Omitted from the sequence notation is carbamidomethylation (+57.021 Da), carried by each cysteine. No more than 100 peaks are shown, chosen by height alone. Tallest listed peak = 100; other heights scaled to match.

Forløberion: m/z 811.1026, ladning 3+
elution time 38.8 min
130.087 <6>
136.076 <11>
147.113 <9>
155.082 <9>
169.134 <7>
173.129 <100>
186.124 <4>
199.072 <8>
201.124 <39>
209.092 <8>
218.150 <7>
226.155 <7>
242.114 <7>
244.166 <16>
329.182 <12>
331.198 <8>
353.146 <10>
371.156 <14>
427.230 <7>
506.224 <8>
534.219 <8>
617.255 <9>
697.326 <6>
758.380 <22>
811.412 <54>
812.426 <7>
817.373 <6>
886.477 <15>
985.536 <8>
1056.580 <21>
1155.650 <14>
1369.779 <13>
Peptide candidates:
1) SLQPGSEYTVTLVAVKGNQQSPK (confidence 0.99)
Modifications: none
Formula: C106H175N29O36
Calculated monoisotopic mass: 2430.2755 Da
Mass error: +4.3 ppm
Explained intensity: 71%
Bond coverage: 11 of 22
Precursor neutral mass: 2430.286 Da
Labelled peaks:
147.113: y1+
244.166: y2+
331.198: y3+
758.380: y7+
886.477: y8+
985.536: y9+
1056.580: y10+
1155.650: y11+
1369.779: y13+
201.124: b2+
329.182: b3+
130.087: y1-NH3+
226.155: y2-H2O+
173.129: a2+
155.082: internal-PG
186.124: internal-KG
242.114: internal-PGS
371.156: internal-PGSE
534.219: internal-PGSEY
136.076: imm. Y

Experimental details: The biological source of the sample is Equus caballus. Conditions of this sample: material: synovial fluid; health: osteochondrosis; extract: ProteoMiner low-abundance protein enrichment, on-bead tryptic digest. Proteolysis: trypsin. The instrument in this experiment was Q Exactive.